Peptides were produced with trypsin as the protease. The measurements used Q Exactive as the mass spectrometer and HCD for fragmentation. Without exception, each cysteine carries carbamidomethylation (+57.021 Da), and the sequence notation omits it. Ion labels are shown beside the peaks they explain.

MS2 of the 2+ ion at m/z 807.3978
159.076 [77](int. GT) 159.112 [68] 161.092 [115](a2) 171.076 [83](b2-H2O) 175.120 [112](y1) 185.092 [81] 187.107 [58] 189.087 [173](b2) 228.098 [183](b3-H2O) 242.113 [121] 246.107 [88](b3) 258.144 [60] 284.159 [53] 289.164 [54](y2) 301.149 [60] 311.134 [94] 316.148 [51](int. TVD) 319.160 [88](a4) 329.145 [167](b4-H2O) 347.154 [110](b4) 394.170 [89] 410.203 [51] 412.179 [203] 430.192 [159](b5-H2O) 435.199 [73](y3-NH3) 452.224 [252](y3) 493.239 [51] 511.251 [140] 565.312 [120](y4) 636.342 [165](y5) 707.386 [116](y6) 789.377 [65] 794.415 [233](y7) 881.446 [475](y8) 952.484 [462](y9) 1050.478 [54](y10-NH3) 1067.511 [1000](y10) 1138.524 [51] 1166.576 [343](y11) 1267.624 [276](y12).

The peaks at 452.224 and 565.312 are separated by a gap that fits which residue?
The spacing comes out at 113.088. That corresponds to leucine or isoleucine (L/I), residue mass 113.084.

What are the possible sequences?
TSGTTVDASSAAIYNR (confidence 0.99)

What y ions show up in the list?
y1, y2, y3, y4, y5, y6, y7, y8, y9, y10, y11 and y12.